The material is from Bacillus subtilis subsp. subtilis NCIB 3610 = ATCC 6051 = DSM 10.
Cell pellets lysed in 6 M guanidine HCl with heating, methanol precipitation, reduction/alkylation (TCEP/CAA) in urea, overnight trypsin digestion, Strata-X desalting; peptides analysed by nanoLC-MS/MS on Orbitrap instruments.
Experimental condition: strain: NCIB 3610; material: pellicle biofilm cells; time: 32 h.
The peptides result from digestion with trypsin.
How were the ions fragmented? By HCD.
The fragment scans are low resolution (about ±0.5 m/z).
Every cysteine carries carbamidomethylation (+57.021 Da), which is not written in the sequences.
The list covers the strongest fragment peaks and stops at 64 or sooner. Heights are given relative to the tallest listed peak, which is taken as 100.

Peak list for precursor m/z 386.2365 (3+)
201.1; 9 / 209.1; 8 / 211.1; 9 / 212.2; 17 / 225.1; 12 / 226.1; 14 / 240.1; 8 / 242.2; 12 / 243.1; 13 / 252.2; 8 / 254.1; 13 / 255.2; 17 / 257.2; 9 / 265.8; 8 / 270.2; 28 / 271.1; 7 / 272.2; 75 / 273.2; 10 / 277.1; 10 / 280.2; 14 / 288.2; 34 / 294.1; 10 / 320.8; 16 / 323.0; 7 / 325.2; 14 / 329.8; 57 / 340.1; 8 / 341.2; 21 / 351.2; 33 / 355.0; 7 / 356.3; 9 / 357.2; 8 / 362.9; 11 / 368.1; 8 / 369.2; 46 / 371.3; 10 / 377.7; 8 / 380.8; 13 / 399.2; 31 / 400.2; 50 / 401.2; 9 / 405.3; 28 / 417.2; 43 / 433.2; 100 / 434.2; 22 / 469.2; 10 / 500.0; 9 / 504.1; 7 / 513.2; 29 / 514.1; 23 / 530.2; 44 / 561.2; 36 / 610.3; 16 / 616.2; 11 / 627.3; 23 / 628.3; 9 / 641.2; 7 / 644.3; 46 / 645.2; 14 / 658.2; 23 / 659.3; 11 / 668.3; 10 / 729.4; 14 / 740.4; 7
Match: RLYPNIKPR (prob. 0.99)
Mods: none
Explained intensity: 40%
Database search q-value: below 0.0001
Source protein: Polyketide synthase PksN (pksN, O31782)
Residues: 1660-1668
Organism: Bacillus subtilis
Observed mass: 1155.688 Da
Fragment annotation:
201.1; 9 [unassigned] / 209.1; 8 [unassigned] / 211.1; 9 [unassigned] / 212.2; 17 [unassigned] / 225.1; 12 [unassigned] / 226.1; 14 [unassigned] / 240.1; 8 [unassigned] / 242.2; 12 [unassigned] / 243.1; 13 [unassigned] / 252.2; 8 [b2-H2O] / 254.1; 13 [y2-H2O] / 255.2; 17 [unassigned] / 257.2; 9 [unassigned] / 265.8; 8 [b4++] / 270.2; 28 [b2] / 271.1; 7 [unassigned] / 272.2; 75 [y2] / 273.2; 10 [unassigned] / 277.1; 10 [unassigned] / 280.2; 14 [unassigned] / 288.2; 34 [unassigned] / 294.1; 10 [unassigned] / 320.8; 16 [unassigned] / 323.0; 7 [unassigned] / 325.2; 14 [unassigned] / 329.8; 57 [unassigned] / 340.1; 8 [unassigned] / 341.2; 21 [unassigned] / 351.2; 33 [unassigned] / 355.0; 7 [unassigned] / 356.3; 9 [unassigned] / 357.2; 8 [unassigned] / 362.9; 11 [y6++] / 368.1; 8 [unassigned] / 369.2; 46 [unassigned] / 371.3; 10 [unassigned] / 377.7; 8 [unassigned] / 380.8; 13 [unassigned] / 399.2; 31 [unassigned] / 400.2; 50 [y3] / 401.2; 9 [y3 isotope] / 405.3; 28 [unassigned] / 417.2; 43 [unassigned] / 433.2; 100 [b3] / 434.2; 22 [b3 isotope] / 469.2; 10 [unassigned] / 500.0; 9 [unassigned] / 504.1; 7 [unassigned] / 513.2; 29 [y4] / 514.1; 23 [unassigned] / 530.2; 44 [b4] / 561.2; 36 [unassigned] / 610.3; 16 [unassigned] / 616.2; 11 [unassigned] / 627.3; 23 [y5] / 628.3; 9 [y5 isotope] / 641.2; 7 [unassigned] / 644.3; 46 [b5] / 645.2; 14 [b5 isotope] / 658.2; 23 [unassigned] / 659.3; 11 [unassigned] / 668.3; 10 [unassigned] / 729.4; 14 [unassigned] / 740.4; 7 [b6-NH3]